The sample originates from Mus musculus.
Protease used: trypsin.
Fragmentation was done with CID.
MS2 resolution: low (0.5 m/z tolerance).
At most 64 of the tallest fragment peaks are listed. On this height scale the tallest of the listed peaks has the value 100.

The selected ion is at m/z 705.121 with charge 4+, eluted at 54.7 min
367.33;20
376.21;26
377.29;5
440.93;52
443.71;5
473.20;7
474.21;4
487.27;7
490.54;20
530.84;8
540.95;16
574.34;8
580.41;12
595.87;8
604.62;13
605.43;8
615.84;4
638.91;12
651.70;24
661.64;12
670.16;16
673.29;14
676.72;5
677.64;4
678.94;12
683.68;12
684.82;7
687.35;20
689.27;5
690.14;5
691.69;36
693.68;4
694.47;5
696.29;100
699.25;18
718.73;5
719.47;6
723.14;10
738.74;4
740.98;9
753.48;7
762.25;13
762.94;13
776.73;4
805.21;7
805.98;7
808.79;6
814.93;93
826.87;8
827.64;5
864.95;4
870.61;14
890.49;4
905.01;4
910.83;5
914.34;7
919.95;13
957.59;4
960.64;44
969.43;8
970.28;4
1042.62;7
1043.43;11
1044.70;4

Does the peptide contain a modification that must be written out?
Yes. Mods: a TMT 6/10/11-plex tag on the N-terminus, carbamidomethylation on C4, a TMT 6/10/11-plex tag on K18 and a TMT 6/10/11-plex tag on K19.

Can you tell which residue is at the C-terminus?
Lysine (K).

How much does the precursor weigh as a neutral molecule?
With 1.00728 as the proton mass, (m/z − 1.00728) × 4 = 2816.455 Da.

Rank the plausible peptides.
1. [TMT6plex]-NEPC[Carbamidomethyl]SSSSSESDLQTVFK[TMT6plex]K[TMT6plex] | firm

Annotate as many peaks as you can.
y2++ 367.33 | y1+ 376.21 | y1+ isotope 377.29 | y3++ 440.93 | b2+ 473.20 | y4++ 490.54 | y5++ 540.95 | b9-H2O++ 574.34 | y13+++ or b10-H2O++ 638.91 | y7++ 661.64 | b11++ 691.69 | y9++ 762.94 | y10++ 826.87 | y11++ 870.61 | b15++ 919.95 | y13++ 957.59 | b16-H2O++ 960.64 | b17++ 1043.43 | y15++ 1044.70

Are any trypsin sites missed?
1 left uncut: after K18.

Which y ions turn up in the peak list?
y1, y2, y3, y4, y5, y7, y9, y10, y11, y13 and y15.

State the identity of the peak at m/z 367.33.
m/z 367.33 corresponds to y2++, i.e. the last 2 residues (KK), charge 2+.